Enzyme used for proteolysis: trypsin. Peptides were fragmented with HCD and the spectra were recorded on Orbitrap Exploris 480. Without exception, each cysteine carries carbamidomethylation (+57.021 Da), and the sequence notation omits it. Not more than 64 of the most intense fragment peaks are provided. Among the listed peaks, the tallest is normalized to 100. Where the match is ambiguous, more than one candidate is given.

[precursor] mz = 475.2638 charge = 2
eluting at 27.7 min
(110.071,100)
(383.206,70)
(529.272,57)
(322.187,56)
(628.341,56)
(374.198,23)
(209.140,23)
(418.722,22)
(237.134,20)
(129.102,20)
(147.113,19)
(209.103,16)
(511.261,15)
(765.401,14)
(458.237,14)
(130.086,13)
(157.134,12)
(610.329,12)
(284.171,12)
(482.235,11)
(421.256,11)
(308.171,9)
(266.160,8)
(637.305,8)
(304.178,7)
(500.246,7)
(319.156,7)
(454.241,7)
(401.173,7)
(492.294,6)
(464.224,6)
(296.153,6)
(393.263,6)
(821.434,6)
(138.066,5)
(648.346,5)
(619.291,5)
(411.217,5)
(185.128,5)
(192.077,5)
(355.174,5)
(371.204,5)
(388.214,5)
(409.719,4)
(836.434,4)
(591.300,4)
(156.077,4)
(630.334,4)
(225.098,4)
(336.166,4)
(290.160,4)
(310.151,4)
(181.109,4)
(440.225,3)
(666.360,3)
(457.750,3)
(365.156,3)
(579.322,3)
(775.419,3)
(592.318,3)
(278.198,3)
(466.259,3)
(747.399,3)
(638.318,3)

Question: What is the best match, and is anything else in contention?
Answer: LAHVASSHK, probability 0.99

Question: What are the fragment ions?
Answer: imm(H) at 110.071, y7++ at 383.206, y5+ at 529.272, b3+ at 322.187, y6+ at 628.341, y7-H2O++ at 374.198, internal HV-CO at 209.140, y8++ at 418.722, internal HV at 237.134, y1-H2O+ at 129.102, y1+ at 147.113, internal AH at 209.103, y5-H2O+ at 511.261, y7+ at 765.401, y4+ at 458.237, y1-NH3+ at 130.086, a2+ at 157.134, y6-H2O+ at 610.329, y2+ at 284.171, b4+ at 421.256, internal AHV at 308.171, y2-H2O+ at 266.160, b3-H2O+ at 304.178, b5+ at 492.294, a4+ at 393.263, b7-H2O+ at 648.346, b2+ at 185.128, y3+ at 371.204, y8-H2O++ at 409.719, y8+ at 836.434, internal SH at 225.098, internal AH-CO at 181.109, y4-H2O+ at 440.225, b7+ at 666.360, b6+ at 579.322, prec-H2O++ at 466.259

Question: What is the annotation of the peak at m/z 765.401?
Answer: m/z 765.401, ion y7+, the last 7 residues (HVASSHK), charge 1+.

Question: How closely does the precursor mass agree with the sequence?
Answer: That is an error of -1.1 ppm, since the calculated m/z is 475.2643.

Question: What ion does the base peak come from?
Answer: You are looking at imm(H) at m/z 110.071, which corresponds to the immonium ion of histidine.